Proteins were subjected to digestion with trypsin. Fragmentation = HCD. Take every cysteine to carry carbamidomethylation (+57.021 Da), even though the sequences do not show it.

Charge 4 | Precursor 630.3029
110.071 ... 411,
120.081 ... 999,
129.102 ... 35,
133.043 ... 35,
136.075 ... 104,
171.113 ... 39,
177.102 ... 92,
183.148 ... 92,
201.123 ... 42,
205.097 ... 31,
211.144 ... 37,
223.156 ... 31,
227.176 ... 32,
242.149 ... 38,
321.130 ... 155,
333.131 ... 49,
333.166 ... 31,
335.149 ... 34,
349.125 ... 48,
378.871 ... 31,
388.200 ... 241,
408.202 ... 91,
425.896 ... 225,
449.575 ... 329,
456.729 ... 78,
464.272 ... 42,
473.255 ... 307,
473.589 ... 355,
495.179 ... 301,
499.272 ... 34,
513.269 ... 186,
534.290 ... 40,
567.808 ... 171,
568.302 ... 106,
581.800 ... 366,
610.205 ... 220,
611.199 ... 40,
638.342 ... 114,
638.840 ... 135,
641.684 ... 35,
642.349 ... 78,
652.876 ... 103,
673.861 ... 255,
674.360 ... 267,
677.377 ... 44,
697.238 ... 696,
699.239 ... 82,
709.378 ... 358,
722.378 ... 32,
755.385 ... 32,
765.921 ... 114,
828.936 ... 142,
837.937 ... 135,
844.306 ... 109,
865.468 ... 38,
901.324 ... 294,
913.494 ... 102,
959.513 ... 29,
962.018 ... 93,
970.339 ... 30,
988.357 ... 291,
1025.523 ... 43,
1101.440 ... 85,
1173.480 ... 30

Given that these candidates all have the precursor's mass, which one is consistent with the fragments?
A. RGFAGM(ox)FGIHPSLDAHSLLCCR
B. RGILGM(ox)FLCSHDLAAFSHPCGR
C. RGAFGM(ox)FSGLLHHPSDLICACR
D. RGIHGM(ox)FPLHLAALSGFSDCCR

Answer: D
b and y ions matched: 2 for A, 0 for B, 1 for C and 23 for D.

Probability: 0.99
Explained peaks: 110.071 [imm(H)], 120.081 [imm(F)], 133.043 [imm(C(cam))], 171.113 [GI internal], 177.102 [GF-CO internal], 183.148 [PL-CO internal], 201.123 [LS internal], 205.097 [GF internal], 211.144 [PL internal], 335.149 [y2+], 349.125 [y5++], 388.200 [b10+++], 408.202 [b7++], 425.896 [b11+++], 449.575 [b12+++], 456.729 [b8++], 464.272 [b4+], 473.255 [b13+++], 473.589 [b13+++ isotope], 495.179 [y3+], 513.269 [b9++], 581.800 [b10++], 610.205 [y4+], 638.342 [b11++], 638.840 [b11++ isotope], 673.861 [b12++], 674.360 [b12++ isotope], 697.238 [y5+], 709.378 [b13++], 765.921 [b14++], 828.936 [b16-H2O++], 844.306 [y6+], 901.324 [y7+], 988.357 [y8+], 1025.523 [b9+], 1101.440 [y9+]